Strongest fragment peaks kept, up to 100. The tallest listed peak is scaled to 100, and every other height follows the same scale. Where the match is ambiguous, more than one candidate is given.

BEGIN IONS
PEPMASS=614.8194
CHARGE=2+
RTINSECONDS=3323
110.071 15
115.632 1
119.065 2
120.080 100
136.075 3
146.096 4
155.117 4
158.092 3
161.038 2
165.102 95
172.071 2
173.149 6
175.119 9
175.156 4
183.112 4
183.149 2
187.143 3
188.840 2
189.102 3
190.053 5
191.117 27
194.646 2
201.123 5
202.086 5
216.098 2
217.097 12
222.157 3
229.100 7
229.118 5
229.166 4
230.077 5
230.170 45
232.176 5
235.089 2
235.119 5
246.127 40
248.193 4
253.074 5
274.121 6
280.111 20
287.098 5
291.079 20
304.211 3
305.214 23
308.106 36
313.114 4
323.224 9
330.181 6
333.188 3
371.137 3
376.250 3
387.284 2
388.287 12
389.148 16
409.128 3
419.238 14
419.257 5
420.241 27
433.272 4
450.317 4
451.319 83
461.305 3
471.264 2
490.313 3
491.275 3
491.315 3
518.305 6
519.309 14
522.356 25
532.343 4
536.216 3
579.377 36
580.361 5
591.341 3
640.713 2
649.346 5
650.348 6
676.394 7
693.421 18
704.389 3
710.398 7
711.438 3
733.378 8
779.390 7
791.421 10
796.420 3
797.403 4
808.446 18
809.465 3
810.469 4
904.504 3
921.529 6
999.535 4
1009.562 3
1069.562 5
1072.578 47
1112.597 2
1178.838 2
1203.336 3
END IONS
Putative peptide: [Acetyl]-M[Oxidation]AQFGGQK[TMTpro]
Match probability: 0.95
Mods: acetylation on the N-terminus, oxidation on M1 and a TMTpro tag on K8 | From protein: Cell division cycle and apoptosis regulator protein 1 (Ccar1, Q8CH18) | Species: Mus musculus | Measured neutral mass: 1227.624 Da | Residues the ladder does not order: A2-Q3
Annotated peaks:
ion	m/z
y1	451.319
y2	579.377
y4	693.421
b1	190.053
b3	389.148
b4	536.216
y4-17	676.394
b3-18	371.137
immonium F	120.080
cleaved tag	305.214

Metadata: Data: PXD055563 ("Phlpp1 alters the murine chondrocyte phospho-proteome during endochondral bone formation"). The analysed material came from Mus musculus. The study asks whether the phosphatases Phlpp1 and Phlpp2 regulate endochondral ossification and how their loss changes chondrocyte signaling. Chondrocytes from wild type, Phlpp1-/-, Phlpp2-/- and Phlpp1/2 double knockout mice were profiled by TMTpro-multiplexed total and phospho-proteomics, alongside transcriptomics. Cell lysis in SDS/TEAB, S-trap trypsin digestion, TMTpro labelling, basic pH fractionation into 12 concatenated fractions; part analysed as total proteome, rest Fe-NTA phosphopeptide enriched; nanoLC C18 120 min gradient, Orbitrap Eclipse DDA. Digestion: trypsin.